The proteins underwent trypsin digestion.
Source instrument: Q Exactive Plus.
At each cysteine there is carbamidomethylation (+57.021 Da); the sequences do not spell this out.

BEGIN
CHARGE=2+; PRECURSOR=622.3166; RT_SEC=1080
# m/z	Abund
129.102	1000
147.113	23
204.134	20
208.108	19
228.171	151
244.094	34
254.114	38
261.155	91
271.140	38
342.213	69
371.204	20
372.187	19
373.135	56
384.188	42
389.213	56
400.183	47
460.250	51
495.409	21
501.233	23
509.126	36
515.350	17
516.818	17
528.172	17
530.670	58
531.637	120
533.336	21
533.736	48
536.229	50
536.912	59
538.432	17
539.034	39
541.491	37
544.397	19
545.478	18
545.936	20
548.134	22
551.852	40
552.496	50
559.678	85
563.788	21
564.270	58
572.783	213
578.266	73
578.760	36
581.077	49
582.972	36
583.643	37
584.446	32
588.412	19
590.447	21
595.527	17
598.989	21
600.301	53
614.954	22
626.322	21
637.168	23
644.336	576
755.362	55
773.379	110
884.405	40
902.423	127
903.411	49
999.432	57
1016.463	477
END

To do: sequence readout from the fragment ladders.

Charge 2+ and m/z 622.3166 put the neutral mass of the precursor at 1242.619 Da.

y ladder, read from the C-terminal end, beginning with water plus a proton (19.018):
y1 147.113: +128.095 = K
y2 204.134: +57.021 = G
y3 261.155: +57.021 = G
y4 389.213: +128.058 = Q
y5 460.250: +71.037 = A
y7 644.336: +184.086 = a gap that may be P + S (this step gives no order)
y8 773.379: +129.043 = E
y9 902.423: +129.044 = E
y10 1016.463: +114.040 = N
The whole peptide (MH+) lies 227.16 above the last y ion, matching a gap that may be K + V (this step gives no order)

b series, N-terminal end first, starting from the mass of a proton (1.007):
b2 228.171: +227.164 = a gap that may be K + V (this step gives no order)
b3 342.213: +114.042 = N
b5 600.301: +258.088 = perhaps E + E

Combined: <gap 227.164>NEE<gap 184.086>AQGGK. These steps give only the mass of each gap.

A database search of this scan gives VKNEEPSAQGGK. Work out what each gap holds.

VK weighs 227.163, for the gap of 227.164.
PS weighs 184.085, for the gap of 184.086.
Calculated mass 1242.620 Da; observed 1242.619 Da.

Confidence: 0.99
Labelled peaks:
y(1)-H2O 129.102
y(1) 147.113
y(2) 204.134
b(2) 228.171
int NE 244.094
y(3) 261.155
b(3) 342.213
y(4)-H2O 371.204
y(4)-NH3 372.187
int NEE 373.135
int PSAQ 384.188
y(4) 389.213
y(5) 460.250
int KNEE 501.233
y(11)-NH3 2+ 564.270
y(11) 2+ 572.783
b(5) 600.301
y(7)-H2O 626.322
y(7) 644.336
y(8)-H2O 755.362
y(8) 773.379
y(9)-H2O 884.405
y(9) 902.423
y(10)-NH3 999.432
y(10) 1016.463